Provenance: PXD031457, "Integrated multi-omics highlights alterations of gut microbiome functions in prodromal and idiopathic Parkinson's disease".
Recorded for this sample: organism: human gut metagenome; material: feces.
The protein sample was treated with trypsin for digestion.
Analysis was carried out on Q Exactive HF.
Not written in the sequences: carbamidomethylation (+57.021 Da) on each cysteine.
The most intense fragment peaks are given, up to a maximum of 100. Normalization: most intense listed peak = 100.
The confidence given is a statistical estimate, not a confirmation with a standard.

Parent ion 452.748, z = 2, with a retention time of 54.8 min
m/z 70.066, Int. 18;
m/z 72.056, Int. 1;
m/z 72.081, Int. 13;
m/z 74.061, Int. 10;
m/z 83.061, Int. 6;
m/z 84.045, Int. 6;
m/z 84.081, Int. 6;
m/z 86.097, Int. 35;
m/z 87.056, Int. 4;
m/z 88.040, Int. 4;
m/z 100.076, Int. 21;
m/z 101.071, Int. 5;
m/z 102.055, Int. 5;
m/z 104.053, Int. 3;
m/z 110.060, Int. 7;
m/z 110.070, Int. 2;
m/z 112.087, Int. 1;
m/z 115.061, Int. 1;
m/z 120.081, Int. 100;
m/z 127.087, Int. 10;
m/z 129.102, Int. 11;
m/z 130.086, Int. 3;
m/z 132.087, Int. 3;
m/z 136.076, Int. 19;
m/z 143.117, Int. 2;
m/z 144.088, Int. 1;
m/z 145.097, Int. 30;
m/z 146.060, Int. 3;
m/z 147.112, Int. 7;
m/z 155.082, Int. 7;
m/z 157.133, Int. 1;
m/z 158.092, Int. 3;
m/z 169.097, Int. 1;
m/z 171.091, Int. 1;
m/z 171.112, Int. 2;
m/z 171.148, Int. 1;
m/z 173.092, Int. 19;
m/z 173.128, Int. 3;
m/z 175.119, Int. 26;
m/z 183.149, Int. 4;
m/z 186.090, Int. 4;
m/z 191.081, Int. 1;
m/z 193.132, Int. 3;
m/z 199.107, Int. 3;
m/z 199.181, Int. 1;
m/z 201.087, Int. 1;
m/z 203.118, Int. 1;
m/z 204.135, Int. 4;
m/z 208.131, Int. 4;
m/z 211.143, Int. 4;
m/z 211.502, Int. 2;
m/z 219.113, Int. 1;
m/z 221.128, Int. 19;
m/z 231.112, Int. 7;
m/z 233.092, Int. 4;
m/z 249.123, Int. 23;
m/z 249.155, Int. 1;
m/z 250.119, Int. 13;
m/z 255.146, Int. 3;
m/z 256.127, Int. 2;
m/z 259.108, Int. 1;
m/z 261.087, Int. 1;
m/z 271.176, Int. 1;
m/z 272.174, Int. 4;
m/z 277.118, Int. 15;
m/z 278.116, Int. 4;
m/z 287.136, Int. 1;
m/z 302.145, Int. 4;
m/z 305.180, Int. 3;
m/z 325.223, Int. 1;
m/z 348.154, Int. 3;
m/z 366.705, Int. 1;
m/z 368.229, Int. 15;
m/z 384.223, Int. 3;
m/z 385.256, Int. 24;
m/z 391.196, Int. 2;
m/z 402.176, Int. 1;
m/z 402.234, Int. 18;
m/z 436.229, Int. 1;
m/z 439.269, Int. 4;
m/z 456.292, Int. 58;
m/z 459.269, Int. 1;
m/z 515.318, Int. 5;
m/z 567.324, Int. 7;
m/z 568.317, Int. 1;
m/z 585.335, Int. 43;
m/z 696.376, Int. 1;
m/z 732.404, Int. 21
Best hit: ATFEAPLR, probability 99%
Modifications: none
Molecular formula: C41H65N11O12
Intensity explained: 68%
Bond coverage: 5 of 7
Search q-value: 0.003
Precursor neutral mass: 903.481 Da
Fragment ions:
175.12  y1
385.26  y3
456.29  y4
585.34  y5
732.40  y6
366.71  y6++
173.09  b2
158.09  y1-NH3
271.18  y2-NH3
368.23  y3-NH3
439.27  y4-NH3
567.32  y5-H2O
155.08  b2-H2O
145.10  a2
169.10  internal AP
183.15  internal PL-CO
201.09  internal EA
211.14  internal PL
221.13  internal TF-CO
231.11  internal TF-H2O
249.12  internal TF
259.11  internal FE-H2O
277.12  internal FE
348.15  internal FEA
70.07  Imm-P
74.06  Imm-T
84.05  Imm-E-H2O
86.10  Imm-L/I
102.06  Imm-E
112.09  Imm-R-NH3
120.08  Imm-F
278.12  internal FE isotope